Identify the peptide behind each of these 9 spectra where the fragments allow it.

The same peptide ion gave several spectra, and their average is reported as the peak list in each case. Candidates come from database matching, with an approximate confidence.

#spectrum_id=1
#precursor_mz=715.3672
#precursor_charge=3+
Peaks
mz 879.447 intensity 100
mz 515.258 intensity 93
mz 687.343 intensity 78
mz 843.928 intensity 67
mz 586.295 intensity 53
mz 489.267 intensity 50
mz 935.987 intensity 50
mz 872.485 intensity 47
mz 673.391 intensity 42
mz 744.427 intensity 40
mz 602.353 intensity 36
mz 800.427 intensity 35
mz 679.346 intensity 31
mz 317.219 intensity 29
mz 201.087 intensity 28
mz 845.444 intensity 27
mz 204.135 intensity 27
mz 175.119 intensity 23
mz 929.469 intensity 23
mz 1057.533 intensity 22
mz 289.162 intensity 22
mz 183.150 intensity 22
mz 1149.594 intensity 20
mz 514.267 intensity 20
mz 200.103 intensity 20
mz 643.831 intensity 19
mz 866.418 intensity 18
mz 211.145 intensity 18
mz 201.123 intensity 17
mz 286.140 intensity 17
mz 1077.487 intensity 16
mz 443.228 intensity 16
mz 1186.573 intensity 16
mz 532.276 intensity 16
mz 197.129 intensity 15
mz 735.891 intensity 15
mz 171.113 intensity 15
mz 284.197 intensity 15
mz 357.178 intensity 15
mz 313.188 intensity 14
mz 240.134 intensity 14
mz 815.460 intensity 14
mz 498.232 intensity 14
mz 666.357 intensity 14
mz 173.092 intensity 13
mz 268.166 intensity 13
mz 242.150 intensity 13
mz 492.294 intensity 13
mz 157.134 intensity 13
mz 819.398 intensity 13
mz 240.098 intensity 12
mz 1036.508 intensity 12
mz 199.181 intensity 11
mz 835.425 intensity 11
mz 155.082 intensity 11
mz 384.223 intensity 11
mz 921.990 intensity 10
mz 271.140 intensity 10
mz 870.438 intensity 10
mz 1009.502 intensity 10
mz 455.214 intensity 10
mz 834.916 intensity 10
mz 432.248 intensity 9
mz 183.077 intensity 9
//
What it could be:
1) EAIFALAQ[Deamidated]IEQELTAPENR	very high
PTMs: deamidation on Q8
Matched intensity: 33%
Order not shown by the fragments: E1-A2, I3-A5, L6-Q8, P16-E17
Fragment ions: 175.119: y(1)+ | 289.162: y(2)+ | 515.258: y(4)+ | 586.295: y(5)+ | 687.343: y(6)+ | 800.427: y(7)+ | 929.469: y(8)+ | 1057.533: y(9)+ | 1186.573: y(10)+ | 201.087: b(2)+ | 532.276: b(5)+ | 845.444: b(8)+ | 498.232: y(4)-NH3+ | 183.077: b(2)-H2O+ | 443.228: b(4)-H2O+ | 514.267: b(5)-H2O+ | 173.092: a(2)+

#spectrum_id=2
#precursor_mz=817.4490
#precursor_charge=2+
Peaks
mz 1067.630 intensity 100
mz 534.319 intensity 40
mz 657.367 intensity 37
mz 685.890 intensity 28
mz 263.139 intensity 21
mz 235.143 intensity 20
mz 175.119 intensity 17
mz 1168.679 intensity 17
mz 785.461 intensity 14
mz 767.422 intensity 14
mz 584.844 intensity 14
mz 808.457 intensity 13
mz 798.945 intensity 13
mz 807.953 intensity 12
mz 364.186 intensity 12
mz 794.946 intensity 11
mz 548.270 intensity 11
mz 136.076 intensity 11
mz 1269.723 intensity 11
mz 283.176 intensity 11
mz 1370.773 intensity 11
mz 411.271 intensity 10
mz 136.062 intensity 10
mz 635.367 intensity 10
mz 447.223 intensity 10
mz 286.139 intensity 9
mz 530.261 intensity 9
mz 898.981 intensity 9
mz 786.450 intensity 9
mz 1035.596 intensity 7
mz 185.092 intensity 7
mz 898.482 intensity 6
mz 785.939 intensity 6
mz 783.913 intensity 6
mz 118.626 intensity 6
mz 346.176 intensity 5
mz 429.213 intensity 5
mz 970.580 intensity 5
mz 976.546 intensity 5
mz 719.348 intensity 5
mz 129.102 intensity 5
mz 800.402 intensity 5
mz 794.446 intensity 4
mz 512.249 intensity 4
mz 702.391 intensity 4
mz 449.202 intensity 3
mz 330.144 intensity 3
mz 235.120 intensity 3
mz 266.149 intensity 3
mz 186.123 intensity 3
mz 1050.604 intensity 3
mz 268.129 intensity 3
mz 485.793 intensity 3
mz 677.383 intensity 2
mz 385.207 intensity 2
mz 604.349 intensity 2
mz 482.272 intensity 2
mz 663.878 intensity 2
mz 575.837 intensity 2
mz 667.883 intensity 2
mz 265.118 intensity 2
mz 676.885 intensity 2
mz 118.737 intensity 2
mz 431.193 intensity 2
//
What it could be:
1) VYTTTPK[Carboxymethyl]KPNSALR	high
PTMs: carboxymethylation on K7
Matched intensity: 26%
Protein: Small ribosomal subunit protein uS12 (rpsL, P0A7S3)
Order not shown by the fragments: V1-Y2, T4-K7, P9-L13
Fragment ions: 175.119: y(1)+ | 657.367: y(6)+ | 785.461: y(7)+ | 263.139: b(2)+ | 364.186: b(3)+ | 1050.604: y(9)-H2O+ | 677.383: y(12)-H2O++ | 346.176: b(3)-H2O+ | 447.223: b(4)-H2O+ | 548.270: b(5)-H2O+ | 235.143: a(2)+ | 385.207: int(TPK[Carboxymethyl]) | 136.076: Y immonium

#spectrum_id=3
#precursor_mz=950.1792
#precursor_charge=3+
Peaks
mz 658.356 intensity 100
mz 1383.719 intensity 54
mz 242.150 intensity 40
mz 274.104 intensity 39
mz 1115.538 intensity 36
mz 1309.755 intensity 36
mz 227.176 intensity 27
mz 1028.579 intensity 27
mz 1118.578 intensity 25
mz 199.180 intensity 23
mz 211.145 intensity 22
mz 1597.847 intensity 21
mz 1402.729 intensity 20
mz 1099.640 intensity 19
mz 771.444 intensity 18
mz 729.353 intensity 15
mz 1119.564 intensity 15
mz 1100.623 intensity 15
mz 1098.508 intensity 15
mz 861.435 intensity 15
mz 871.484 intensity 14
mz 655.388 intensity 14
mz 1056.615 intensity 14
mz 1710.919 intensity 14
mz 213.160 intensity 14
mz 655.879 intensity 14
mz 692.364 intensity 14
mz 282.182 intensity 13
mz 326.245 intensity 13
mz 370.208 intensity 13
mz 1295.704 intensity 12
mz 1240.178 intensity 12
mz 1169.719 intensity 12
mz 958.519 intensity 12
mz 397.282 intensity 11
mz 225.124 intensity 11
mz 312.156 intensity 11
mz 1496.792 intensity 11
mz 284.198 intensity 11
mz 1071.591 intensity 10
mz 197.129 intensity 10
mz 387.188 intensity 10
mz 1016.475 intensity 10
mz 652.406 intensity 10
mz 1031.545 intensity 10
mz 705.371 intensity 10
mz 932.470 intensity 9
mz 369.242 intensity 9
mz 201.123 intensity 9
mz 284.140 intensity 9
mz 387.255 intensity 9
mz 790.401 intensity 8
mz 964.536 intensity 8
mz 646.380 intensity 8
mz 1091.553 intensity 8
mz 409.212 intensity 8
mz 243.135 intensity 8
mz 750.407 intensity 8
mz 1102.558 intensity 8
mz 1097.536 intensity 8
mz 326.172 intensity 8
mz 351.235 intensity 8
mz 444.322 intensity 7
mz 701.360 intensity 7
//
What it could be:
1) LQQ[Deamidated]PDIVETLITLPETQLKEYFTK	low
Fragment ions: 1383.719: y(11)+ | 692.364: y(11)++ | 1496.792: y(12)+ | 1597.847: y(13)+ | 1710.919: y(14)+ | 242.150: b(2)+ | 225.124: b(2)-NH3+

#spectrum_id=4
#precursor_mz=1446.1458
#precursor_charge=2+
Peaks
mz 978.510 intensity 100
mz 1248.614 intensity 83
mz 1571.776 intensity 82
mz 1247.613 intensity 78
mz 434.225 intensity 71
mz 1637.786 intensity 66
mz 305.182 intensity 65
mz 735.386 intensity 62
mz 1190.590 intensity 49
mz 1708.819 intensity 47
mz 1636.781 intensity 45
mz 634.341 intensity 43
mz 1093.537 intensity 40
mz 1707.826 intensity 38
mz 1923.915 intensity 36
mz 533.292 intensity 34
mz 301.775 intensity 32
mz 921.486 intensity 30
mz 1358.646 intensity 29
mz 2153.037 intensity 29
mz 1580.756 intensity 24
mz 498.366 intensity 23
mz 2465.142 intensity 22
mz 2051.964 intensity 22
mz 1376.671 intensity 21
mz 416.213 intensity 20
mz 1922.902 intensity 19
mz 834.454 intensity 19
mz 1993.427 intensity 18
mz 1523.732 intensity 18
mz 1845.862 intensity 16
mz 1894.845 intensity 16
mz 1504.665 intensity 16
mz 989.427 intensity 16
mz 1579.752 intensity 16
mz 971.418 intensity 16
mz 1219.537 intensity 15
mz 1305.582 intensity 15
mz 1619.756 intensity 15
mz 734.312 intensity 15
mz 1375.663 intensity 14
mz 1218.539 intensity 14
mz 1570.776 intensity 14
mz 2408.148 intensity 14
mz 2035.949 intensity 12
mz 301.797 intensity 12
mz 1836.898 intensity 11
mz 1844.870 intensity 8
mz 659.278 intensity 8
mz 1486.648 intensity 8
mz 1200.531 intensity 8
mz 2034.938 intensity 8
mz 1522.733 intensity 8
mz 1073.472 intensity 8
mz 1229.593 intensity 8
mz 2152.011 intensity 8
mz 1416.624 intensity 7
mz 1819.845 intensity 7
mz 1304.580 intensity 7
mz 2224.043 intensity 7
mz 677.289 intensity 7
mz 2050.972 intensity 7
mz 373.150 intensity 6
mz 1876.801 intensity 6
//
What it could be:
1) GGFS[Phospho]GPSATQSQAGGFQGPNGSVTTVESAK	low
2) GGFSGPSATQS[Phospho]QAGGFQGPNGSVTTVESAK	very low
3) GGFSGPS[Phospho]ATQSQAGGFQGPNGSVTTVESAK	very low
4) GGFSGPSAT[Phospho]QSQAGGFQGPNGSVTTVESAK	very low
Protein: Protein YgiW (ygiW, P0ADU5)
Fragment ions, assuming the first: 305.182: y(3)+ | 434.225: y(4)+ | 533.292: y(5)+ | 634.341: y(6)+ | 735.386: y(7)+ | 834.454: y(8)+ | 921.486: y(9)+ | 978.510: y(10)+ | 416.213: y(4)-H2O+ | 1229.593: y(13)-NH3+

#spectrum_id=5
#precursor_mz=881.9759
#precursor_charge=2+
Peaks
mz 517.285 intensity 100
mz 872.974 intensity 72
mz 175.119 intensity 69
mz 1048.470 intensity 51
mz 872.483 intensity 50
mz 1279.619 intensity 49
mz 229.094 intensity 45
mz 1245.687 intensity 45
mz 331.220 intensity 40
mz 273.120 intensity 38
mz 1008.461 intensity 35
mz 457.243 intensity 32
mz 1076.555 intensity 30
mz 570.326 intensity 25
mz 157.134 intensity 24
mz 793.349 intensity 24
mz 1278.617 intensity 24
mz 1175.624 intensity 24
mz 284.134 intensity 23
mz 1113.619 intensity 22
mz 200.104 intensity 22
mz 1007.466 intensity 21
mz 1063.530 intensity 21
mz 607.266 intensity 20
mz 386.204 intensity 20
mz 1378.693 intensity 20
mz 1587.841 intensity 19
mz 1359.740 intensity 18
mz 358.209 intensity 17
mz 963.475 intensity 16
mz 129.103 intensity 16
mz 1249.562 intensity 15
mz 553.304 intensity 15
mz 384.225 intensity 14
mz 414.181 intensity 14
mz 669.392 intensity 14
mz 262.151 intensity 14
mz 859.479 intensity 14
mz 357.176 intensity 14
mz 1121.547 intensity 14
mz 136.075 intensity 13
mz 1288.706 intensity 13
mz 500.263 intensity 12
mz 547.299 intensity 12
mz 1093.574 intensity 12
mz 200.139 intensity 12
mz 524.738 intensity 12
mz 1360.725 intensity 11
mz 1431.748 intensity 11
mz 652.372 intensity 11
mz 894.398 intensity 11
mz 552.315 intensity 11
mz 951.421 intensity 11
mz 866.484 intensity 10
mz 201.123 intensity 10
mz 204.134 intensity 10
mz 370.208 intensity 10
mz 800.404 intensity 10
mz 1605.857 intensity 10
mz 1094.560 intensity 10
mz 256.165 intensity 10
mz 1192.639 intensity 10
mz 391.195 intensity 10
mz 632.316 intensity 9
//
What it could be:
1) SANIALVLYK[Carboxymethyl]DGERR	very high
PTMs: carboxymethylation on K10
Matched intensity: 46%
Protein: Large ribosomal subunit protein uL2 (rplB, P60422)
Order not shown by the fragments: S1-N3, L8-K10, G12-E13
Fragment ions: 175.119: y(1)+ | 331.220: y(2)+ | 517.285: y(4)+ | 632.316: y(5)+ | 1094.560: y(8)+ | 273.120: b(3)+ | 386.204: b(4)+ | 457.243: b(5)+ | 570.326: b(6)+ | 669.392: b(7)+ | 500.263: y(4)-NH3+ | 800.404: y(6)-H2O+ | 963.475: y(7)-H2O+ | 1076.555: y(8)-H2O+ | 1175.624: y(9)-H2O+ | 1288.706: y(10)-H2O+ | 1359.740: y(11)-H2O+ | 1360.725: y(11)-NH3+ | 1587.841: y(13)-NH3+ | 552.315: b(6)-H2O+ | 553.304: b(6)-NH3+ | 358.209: a(4)+ | 872.974: precursor-H2O++ | 370.208: int(ANIA) | 136.075: Y immonium

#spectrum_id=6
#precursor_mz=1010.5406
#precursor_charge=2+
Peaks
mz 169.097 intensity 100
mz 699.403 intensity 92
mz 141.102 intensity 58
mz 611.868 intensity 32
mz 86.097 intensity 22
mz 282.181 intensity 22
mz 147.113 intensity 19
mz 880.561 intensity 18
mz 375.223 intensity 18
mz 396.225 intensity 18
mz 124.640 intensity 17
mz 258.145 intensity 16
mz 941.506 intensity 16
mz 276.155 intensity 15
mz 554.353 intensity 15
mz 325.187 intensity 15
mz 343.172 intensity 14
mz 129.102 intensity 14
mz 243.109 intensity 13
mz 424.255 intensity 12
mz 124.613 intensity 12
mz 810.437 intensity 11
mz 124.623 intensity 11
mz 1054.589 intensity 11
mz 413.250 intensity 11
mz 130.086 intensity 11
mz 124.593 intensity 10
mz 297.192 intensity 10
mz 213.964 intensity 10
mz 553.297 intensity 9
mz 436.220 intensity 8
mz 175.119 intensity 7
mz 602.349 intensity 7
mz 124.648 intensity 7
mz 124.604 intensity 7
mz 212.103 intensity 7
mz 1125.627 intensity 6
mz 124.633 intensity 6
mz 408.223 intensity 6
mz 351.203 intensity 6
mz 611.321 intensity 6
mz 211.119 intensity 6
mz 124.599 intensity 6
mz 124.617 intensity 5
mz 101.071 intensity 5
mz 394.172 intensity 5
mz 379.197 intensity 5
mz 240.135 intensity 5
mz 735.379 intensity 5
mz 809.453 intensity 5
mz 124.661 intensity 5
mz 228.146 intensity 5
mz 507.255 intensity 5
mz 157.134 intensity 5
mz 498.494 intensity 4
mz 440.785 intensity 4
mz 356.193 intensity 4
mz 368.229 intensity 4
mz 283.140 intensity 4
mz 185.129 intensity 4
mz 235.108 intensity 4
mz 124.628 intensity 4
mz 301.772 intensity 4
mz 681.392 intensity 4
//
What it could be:
1) KH[Phospho]QKPVPALNQPGGIVEK	high
PTMs: phosphorylation on H2
Matched intensity: 44%
Protein: Large ribosomal subunit protein uL24 (rplX, P60624)
Order not shown by the fragments: K1-P7, N10-Q11, G13-I15
Fragment ions: 147.113: y(1)+ | 276.155: y(2)+ | 375.223: y(3)+ | 602.349: y(6)+ | 699.403: y(7)+ | 941.506: y(9)+ | 1054.589: y(10)+ | 1125.627: y(11)+ | 129.102: y(1)-H2O+ | 130.086: y(1)-NH3+ | 258.145: y(2)-H2O+ | 681.392: y(7)-H2O+ | 809.453: y(8)-H2O+ | 810.437: y(8)-NH3+ | 212.103: int(PGG) | 282.181: int(PAL) | 283.140: int(QPG) | 325.187: int(PGGI) | 356.193: int(LNQ) | 396.225: int(PALN) | 424.255: int(PGGIV) | 553.297: int(PGGIVE) | 86.097: L/I immonium | 101.071: Q immonium

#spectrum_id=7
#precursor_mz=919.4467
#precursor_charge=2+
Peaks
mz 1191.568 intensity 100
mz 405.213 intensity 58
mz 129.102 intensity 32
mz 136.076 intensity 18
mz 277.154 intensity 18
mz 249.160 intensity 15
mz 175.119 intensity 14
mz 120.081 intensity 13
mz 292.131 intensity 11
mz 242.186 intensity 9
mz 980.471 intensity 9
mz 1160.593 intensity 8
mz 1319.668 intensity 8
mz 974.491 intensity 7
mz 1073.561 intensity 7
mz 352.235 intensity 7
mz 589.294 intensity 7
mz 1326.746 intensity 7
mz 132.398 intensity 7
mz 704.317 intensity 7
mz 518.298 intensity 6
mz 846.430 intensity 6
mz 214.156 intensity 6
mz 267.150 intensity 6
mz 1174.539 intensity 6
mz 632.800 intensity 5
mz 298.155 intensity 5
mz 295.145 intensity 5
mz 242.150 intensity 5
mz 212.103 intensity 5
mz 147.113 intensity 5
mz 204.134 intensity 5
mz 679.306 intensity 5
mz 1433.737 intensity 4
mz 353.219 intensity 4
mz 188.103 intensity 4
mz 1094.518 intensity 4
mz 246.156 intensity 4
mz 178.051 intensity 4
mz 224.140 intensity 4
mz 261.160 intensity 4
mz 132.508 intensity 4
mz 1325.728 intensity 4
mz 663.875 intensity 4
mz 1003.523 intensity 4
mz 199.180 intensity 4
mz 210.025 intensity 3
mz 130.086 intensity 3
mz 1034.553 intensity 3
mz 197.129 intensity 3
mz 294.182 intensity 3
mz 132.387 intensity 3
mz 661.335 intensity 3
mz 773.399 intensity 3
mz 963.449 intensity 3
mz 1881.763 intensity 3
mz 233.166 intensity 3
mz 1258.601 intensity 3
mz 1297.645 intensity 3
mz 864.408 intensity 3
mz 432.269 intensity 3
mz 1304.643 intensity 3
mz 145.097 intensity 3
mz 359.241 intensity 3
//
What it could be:
1) QVGLC[Pyro-carbamidomethyl]HSVQGTAEELAR	high
PTMs: cyclised carbamidomethylation on C5
Matched intensity: 10%
Protein: Alpha-galactosidase (melA, P06720)
Order not shown by the fragments: Q1-C5, G10-E14
Fragment ions: 175.119: y(1)+ | 246.156: y(2)+ | 359.241: y(3)+ | 846.430: y(8)+ | 974.491: y(9)+ | 1073.561: y(10)+ | 1160.593: y(11)+ | 1297.645: y(12)+ | 864.408: b(8)+

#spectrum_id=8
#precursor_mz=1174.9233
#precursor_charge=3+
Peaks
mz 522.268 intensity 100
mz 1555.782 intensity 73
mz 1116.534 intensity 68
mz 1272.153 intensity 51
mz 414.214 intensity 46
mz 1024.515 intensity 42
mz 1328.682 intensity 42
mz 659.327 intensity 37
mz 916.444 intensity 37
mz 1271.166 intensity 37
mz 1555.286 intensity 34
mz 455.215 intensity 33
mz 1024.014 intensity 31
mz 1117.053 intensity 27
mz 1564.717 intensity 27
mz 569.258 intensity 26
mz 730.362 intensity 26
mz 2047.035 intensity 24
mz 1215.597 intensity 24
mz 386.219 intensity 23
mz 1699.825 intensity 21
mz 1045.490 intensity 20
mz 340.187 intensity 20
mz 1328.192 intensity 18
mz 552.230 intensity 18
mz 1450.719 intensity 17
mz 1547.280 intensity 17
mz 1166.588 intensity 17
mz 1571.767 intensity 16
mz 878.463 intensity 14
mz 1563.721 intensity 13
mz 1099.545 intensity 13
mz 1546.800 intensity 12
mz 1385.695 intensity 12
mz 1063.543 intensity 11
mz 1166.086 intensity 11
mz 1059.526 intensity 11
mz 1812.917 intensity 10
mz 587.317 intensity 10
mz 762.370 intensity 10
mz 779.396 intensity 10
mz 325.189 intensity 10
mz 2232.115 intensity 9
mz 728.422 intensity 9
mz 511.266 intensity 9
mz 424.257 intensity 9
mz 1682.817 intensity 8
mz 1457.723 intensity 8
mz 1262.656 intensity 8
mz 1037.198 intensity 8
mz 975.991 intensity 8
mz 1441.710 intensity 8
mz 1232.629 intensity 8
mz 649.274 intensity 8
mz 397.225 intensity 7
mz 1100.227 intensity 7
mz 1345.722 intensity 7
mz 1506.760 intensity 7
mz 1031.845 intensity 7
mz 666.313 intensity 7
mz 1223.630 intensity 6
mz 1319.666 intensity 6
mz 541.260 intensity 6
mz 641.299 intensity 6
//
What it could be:
1) [Propionamide]-GVWPLEDNPLVNAPHIQNELVAEWAHPYSR	very high
PTMs: propionamide on the N-terminus
Matched intensity: 77%
Order not shown by the fragments: G1-W3, L5-E6, P9-L10, P14-H15, P27-R30
Fragment ions: 522.268: y(4)+ | 659.327: y(5)+ | 730.362: y(6)+ | 916.444: y(7)+ | 1045.490: y(8)+ | 1116.534: y(9)+ | 1215.597: y(10)+ | 1328.682: y(11)+ | 1457.723: y(12)+ | 1571.767: y(13)+ | 1699.825: y(14)+ | 1812.917: y(15)+ | 2047.035: y(17)+ | 1024.014: y(17)++ | 1059.526: y(18)++ | 2232.115: y(19)+ | 1166.086: y(20)++ | 1271.166: y(22)++ | 1328.192: y(23)++ | 1385.695: y(24)++ | 1506.760: y(26)++ | 1555.286: y(27)++ | 1037.198: y(27)+++ | 414.214: b(3)+ | 511.266: b(4)+ | 1682.817: y(14)-NH3+ | 1262.656: y(22)-NH3++ | 1319.666: y(23)-NH3++ | 1441.710: y(25)-NH3++ | 1546.800: y(27)-NH3++ | 1555.782: b(14)-H2O+ | 1024.515: b(18)-H2O++ | 386.219: a(3)+ | 325.189: int(NPL) | 340.187: int(PLE) | 397.225: int(WPL) | 424.257: int(NPLV) | 455.215: int(PLED) | 569.258: int(PLEDN) | 666.313: int(PLEDNP) | 1166.588: y(20)++ M+1 | 1547.280: y(27)-NH3++ M+1

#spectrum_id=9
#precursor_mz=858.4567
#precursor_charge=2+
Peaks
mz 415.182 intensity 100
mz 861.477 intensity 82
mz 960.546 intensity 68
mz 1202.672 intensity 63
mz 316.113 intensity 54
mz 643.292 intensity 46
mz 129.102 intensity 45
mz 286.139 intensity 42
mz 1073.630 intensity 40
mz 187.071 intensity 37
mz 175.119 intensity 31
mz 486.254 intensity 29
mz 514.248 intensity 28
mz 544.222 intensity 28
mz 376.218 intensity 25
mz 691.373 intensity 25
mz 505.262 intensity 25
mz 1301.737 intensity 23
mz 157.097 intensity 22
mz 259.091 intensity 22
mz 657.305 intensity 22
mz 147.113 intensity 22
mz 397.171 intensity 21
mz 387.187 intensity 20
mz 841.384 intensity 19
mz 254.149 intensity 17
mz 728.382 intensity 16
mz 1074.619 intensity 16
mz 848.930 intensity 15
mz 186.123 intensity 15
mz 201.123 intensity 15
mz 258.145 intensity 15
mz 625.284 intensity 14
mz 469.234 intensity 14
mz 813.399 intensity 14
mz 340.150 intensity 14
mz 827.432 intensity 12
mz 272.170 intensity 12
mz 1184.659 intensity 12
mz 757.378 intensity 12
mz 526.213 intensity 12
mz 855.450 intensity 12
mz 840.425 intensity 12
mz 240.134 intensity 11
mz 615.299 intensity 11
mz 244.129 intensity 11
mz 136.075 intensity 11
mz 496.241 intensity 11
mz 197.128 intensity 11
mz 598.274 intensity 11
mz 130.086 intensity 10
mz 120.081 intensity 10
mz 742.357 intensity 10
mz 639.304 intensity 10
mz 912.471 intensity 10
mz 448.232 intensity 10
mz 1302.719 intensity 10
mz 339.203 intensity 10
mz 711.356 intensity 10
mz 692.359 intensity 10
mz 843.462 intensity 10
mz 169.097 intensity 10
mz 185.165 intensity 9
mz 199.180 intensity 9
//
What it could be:
1) VGEEVEIVGIK[Carboxymethyl]ETQK	very high
PTMs: carboxymethylation on K11
Matched intensity: 68%
Order not shown by the fragments: V1-G2, T13-Q14
Fragment ions: 147.113: y(1)+ | 376.218: y(3)+ | 505.262: y(4)+ | 691.373: y(5)+ | 861.477: y(7)+ | 960.546: y(8)+ | 1073.630: y(9)+ | 1202.672: y(10)+ | 1301.737: y(11)+ | 157.097: b(2)+ | 286.139: b(3)+ | 415.182: b(4)+ | 514.248: b(5)+ | 643.292: b(6)+ | 855.450: b(8)+ | 912.471: b(9)+ | 130.086: y(1)-NH3+ | 843.462: y(7)-H2O+ | 1184.659: y(10)-H2O+ | 397.171: b(4)-H2O+ | 496.241: b(5)-H2O+ | 625.284: b(6)-H2O+ | 129.102: a(2)+ | 258.145: a(3)+ | 387.187: a(4)+ | 486.254: a(5)+ | 615.299: a(6)+ | 187.071: int(GE) | 259.091: int(EE) | 316.113: int(GEE) | 1074.619: y(9)+ M+1

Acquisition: organism=Escherichia coli. The technique used to fragment the peptides was HCD.